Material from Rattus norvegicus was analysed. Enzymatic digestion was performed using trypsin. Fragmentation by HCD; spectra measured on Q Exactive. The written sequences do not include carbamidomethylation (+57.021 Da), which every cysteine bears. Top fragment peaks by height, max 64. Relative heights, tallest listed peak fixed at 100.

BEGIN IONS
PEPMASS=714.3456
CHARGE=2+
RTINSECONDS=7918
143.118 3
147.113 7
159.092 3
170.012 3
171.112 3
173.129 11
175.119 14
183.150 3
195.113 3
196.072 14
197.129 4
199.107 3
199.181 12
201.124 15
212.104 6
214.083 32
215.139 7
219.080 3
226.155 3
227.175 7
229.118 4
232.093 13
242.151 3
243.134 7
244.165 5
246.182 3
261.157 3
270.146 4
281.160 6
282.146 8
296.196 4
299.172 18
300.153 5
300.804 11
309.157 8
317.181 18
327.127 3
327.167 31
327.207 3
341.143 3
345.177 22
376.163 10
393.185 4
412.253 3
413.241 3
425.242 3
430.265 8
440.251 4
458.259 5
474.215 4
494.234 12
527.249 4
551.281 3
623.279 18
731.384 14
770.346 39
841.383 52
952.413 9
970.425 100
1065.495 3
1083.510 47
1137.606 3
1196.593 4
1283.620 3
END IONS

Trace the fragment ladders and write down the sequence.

The precursor is at m/z 714.3456, its charge is 2+, and its neutral mass is 1426.677 Da.

y series, C-terminal end first, starting from the mass of water plus a proton (19.018):
y1 175.119: +156.101 = R
y ion 393.185: +218.066 = maybe A + M(+15.99), or M + S; order not shown
y ion 494.234: +101.049 = T
y ion 623.279: +129.045 = E
y ion 770.346: +147.067 = F
y ion 841.383: +71.037 = A
y ion 970.425: +129.042 = E
y ion 1083.510: +113.085 = L/I
y ion 1196.593: +113.083 = L/I
y ion 1283.620: +87.027 = S
Step from the last y ion to MH+: 144.06 = maybe G + S; order not shown

The b-ion series, read from the N-terminus, with a start of 1.007 (one proton):
b ion 232.093: +231.086 = maybe A + C(+57.02); order not shown
b ion 345.177: +113.084 = L/I
b ion 458.259: +113.082 = L/I

Putting the steps together: {144.06}SLLEAFET{218.066}R. This is not a full sequence. I and L are not distinguished.

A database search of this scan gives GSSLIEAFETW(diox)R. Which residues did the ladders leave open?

The gap of 144.06 is GS, calculated 144.053.
The gap of 218.066 is W(diox), calculated 218.069.
Its calculated mass is 1426.673 Da, and the precursor gives 1426.677.

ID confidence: 0.90
Annotated peaks:
970.425 → y7
841.383 → y6
1083.510 → y8
770.346 → y5
214.083 → b3-H2O
327.167 → b4-H2O
345.177 → b4
623.279 → y4
317.181 → a4
201.124 → SL internal
175.119 → y1
232.093 → b3
199.181 → LI-CO internal
494.234 → y3
173.129 → SL-CO internal
376.163 → y2-NH3
952.413 → y7-H2O
430.265 → a5
227.175 → LI internal
243.134 → IE internal
215.139 → IE-CO internal
458.259 → b5
1196.593 → y9
393.185 → y2
440.251 → b5-H2O
159.092 → imm. W
1283.620 → y10
1065.495 → y8-H2O